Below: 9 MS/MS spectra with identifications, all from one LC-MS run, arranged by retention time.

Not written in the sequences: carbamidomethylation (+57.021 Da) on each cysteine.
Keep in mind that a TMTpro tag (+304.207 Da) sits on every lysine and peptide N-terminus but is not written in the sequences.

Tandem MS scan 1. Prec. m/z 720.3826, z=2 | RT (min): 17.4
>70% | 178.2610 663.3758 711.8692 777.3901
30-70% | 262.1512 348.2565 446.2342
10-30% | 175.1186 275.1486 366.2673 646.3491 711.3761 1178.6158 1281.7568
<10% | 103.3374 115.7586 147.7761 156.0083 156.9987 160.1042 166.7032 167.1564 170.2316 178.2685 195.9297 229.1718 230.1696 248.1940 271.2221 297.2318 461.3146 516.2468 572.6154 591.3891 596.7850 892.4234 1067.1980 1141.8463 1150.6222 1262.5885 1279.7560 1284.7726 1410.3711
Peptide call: RSDPAAFESR
Assignment confidence: 95%
Backbone bonds with an ion: 5 of 9
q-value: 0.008
Protein's organism: Mus musculus
Measured neutral mass: 1438.751 Da
Assignments: y7 = 777.3901, b3 = 663.3758, precursor-NH3++ = 711.8692, y2 = 262.1512, b3-NH3 = 646.3491, b8 = 1178.6158, y1 = 175.1186, precursor-H2O++ = 711.3761, b1 = 461.3146, a8 = 1150.6222, int PAAFE = 516.2468, y8 = 892.4234

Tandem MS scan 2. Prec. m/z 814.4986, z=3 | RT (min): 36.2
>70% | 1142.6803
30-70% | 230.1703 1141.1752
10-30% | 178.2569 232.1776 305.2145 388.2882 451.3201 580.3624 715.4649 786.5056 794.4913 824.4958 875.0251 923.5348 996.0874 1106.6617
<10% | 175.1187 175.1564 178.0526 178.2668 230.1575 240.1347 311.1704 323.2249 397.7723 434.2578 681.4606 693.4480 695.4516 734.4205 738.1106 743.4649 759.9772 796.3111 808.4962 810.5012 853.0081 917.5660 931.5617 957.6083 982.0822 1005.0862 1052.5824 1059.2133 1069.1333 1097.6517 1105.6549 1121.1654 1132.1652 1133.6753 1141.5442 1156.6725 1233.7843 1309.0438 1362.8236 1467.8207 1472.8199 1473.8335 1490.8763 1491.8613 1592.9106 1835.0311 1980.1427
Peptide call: GKYKEETIEK
Assignment confidence: 99%
Backbone bonds with an ion: 8 of 9
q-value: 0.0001
Measured neutral mass: 2440.474 Da
Assignments: y1 = 451.3201, y2 = 580.3624, b9++ = 996.0874, cleaved tag = 305.2145, b7++ = 875.0251, b6++ = 824.4958, y4 = 794.4913, y5 = 923.5348, y6 = 1052.5824, precursor-H2O+++ = 808.4962, b5++ = 759.9772, b4++ = 695.4516, b3 = 957.6083, b8++ = 931.5617, y3 = 693.4480, b2++ = 397.7723, y7-NH3++ = 734.4205

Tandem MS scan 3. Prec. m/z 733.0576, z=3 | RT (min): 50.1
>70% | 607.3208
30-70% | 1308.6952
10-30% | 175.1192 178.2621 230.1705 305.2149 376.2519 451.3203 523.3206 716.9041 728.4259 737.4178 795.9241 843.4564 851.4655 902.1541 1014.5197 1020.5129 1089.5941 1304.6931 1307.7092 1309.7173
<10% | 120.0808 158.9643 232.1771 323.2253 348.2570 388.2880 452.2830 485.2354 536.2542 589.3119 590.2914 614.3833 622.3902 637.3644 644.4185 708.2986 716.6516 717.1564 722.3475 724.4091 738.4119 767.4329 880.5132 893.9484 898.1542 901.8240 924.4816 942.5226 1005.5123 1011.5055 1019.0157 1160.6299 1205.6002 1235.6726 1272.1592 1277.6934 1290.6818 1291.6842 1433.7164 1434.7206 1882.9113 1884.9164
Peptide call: FGQYNKEDPTSFR
Assignment confidence: 85%
Lower-ranked matches: something unlisted (prob. 15%)
Backbone bonds with an ion: 5 of 12
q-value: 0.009
Protein's organism: Mus musculus
Measured neutral mass: 2196.151 Da
Assignments: y5 = 607.3208, y1 = 175.1192, cleaved tag = 305.2149, b8++ = 795.9241, b3 = 637.3644, y5-H2O = 589.3119, F immonium = 120.0808, b7++ = 738.4119, y5-NH3 = 590.2914, b1 = 452.2830, y6 = 722.3475

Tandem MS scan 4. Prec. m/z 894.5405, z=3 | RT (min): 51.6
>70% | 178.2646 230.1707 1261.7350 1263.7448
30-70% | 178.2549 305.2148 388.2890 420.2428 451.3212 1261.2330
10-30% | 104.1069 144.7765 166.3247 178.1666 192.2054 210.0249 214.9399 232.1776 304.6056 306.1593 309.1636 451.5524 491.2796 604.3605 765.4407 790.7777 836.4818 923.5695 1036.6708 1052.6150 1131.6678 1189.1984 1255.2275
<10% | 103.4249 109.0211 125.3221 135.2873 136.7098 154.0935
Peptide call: DALKTEFKANAEK
Assignment confidence: 99%
Backbone bonds with an ion: 7 of 12
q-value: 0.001
Protein's organism: Mus musculus
Measured neutral mass: 2680.600 Da
Assignments: y1 = 451.3212, b1 = 420.2428, cleaved tag = 305.2148, y5 = 836.4818, b2 = 491.2796, y4 = 765.4407, b8++ = 923.5695, b4 = 1036.6708, b3 = 604.3605

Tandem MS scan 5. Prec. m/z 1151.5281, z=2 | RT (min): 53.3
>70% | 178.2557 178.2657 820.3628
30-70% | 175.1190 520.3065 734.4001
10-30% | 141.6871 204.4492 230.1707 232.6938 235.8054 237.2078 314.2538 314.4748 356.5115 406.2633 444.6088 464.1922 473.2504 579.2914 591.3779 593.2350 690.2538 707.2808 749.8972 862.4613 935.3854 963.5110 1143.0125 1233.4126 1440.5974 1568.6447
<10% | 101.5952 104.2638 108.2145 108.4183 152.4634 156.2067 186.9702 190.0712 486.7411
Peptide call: TNVDQTMCLDINECER
Assignment confidence: 99%
Backbone bonds with an ion: 11 of 15
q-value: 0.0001
Protein's organism: Mus musculus
Measured neutral mass: 2301.042 Da
Assignments: y6 = 820.3628, b4 = 734.4001, b2 = 520.3065, y1 = 175.1190, a3 = 591.3779, y3 = 464.1922, y12 = 1568.6447, b1 = 406.2633, y5 = 707.2808, y5-NH3 = 690.2538, b6 = 963.5110, y4 = 593.2350, y7 = 935.3854, precursor-NH3++ = 1143.0125, y11 = 1440.5974, b5 = 862.4613

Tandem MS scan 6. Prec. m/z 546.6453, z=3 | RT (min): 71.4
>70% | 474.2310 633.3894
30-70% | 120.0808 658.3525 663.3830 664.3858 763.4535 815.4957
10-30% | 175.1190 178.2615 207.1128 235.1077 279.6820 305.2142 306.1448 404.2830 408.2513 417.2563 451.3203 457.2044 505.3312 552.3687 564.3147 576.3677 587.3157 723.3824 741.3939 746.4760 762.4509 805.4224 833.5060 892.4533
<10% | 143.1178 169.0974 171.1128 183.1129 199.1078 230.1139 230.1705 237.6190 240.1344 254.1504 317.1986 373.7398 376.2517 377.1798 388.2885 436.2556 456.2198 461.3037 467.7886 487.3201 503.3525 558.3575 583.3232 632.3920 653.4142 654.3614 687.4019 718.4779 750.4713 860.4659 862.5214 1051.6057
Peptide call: VTAGISFAIPSDR
Assignment confidence: 99%
Backbone bonds with an ion: 11 of 12
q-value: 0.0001
Measured neutral mass: 1636.914 Da
Assignments: y4 = 474.2310, b4 = 633.3894, F immonium = 120.0808, y6 = 658.3525, b6-H2O = 815.4957, y5 = 587.3157, y1 = 175.1190, y8 = 892.4533, b1 = 404.2830, b3 = 576.3677, b5 = 746.4760, y7 = 805.4224, int SF-CO = 207.1128, b2 = 505.3312, b6 = 833.5060, y4-NH3 = 457.2044, int SFA = 306.1448, int SF = 235.1077, cleaved tag = 305.2142, y4++ = 237.6190, int TAG = 230.1139, b8 = 1051.6057, a5 = 718.4779, b2-H2O = 487.3201, b3-H2O = 558.3575, y3 = 377.1798, int GI-CO = 143.1178, int GI = 171.1128, y4-H2O = 456.2198

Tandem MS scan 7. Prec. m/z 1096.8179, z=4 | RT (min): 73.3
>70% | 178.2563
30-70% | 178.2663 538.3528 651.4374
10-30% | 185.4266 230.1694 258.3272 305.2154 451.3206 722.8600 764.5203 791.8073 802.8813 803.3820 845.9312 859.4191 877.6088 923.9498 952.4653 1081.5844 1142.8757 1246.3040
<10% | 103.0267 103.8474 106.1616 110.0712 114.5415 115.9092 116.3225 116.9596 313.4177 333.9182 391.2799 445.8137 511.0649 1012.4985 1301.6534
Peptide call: KESESCDCLQGFQLTHSLGGGTGSGM(ox)GTLLISK
Assignment confidence: 90%
Backbone bonds with an ion: 8 of 32
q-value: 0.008
Measured neutral mass: 4383.242 Da
Assignments: y2 = 538.3528, y3 = 651.4374, y4 = 764.5203, y1 = 451.3206, b7++ = 722.8600, b8++ M+1 = 803.3820, b8++ = 802.8813, b9++ = 859.4191, cleaved tag = 305.2154, y5 = 877.6088, H immonium = 110.0712

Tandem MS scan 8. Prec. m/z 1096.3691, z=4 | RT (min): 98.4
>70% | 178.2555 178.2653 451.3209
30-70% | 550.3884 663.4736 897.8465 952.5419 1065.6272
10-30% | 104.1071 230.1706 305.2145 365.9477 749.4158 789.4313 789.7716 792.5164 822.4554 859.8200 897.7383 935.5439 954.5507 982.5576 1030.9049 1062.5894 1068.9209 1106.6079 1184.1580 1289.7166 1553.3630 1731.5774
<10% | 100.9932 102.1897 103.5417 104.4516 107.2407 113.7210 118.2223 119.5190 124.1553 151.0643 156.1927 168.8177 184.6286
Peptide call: AIMGSGKEDYTGKDVLILGGGDGGILCEIVK
Assignment confidence: 99%
Backbone bonds with an ion: 15 of 30
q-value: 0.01
Protein's organism: Mus musculus
Measured neutral mass: 4381.447 Da
Assignments: y1 = 451.3209, y2 = 550.3884, y5 = 952.5419, b17+++ = 897.8465, y3 = 663.4736, y6 = 1065.6272, b22+++ = 1030.9049, b9++ = 749.4158, b25+++ = 1106.6079, y4 = 792.5164, b14+++ M+1 = 789.7716, b24+++ = 1068.9209, b16++ = 1289.7166, cleaved tag = 305.2145, b19+++ = 954.5507, b18+++ = 935.5439, b15+++ = 822.4554, b14+++ = 789.4313

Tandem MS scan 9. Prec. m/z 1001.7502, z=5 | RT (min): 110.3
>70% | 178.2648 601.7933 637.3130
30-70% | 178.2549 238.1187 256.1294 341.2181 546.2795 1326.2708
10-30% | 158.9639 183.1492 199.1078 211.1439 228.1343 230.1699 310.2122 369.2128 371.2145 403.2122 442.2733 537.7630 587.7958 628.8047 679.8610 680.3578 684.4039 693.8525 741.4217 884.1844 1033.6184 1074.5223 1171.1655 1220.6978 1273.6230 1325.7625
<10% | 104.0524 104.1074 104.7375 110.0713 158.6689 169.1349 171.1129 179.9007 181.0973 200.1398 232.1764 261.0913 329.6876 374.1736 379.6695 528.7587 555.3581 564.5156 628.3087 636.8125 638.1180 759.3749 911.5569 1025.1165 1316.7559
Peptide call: HLEGMSDQAIMELNLPTGIPIVYELDQNLKPTKPMR
Assignment confidence: 90%
Backbone bonds with an ion: 15 of 35
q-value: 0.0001
Protein's organism: Mus musculus
Measured neutral mass: 5003.715 Da
Assignments: b9++ = 637.3130, b8++ = 601.7933, y17++ M+1 = 1326.2708, int PTG = 256.1294, int LNL = 341.2181, int PTG-H2O = 238.1187, b4++ = 371.2145, b7++ = 537.7630, y6 = 1033.6184, b10++ = 693.8525, y17++ = 1325.7625, b3 = 684.4039, int LPTG = 369.2128, y14++ = 1171.1655, int PIV = 310.2122, int LP = 211.1439, b9-NH3++ = 628.8047, y17+++ = 884.1844, int PT = 199.1078, b9 = 1273.6230, int LP-CO = 183.1492, b7 = 1074.5223, b1 = 442.2733, y3 = 403.2122, y15++ = 1220.6978, b4 = 741.4217, int LN = 228.1343, int LN-CO = 200.1398, b11++ = 759.3749, y17-H2O++ = 1316.7559, b2 = 555.3581, int ME = 261.0913, b7-H2O++ = 528.7587, b9-H2O++ = 628.3087, y12++ = 1025.1165, int PT-H2O = 181.0973, int IME = 374.1736, int GI = 171.1129, M immonium = 104.0524, H immonium = 110.0713

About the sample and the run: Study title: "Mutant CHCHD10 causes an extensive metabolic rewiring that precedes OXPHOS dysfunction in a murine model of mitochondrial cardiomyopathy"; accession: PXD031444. organism=Mus musculus. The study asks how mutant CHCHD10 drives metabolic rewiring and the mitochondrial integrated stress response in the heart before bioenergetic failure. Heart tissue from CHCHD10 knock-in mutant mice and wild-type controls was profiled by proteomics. Experimental condition: material: heart. The sample was digested using trypsin. MS2 spectra: HCD, acquired on Orbitrap Fusion Lumos.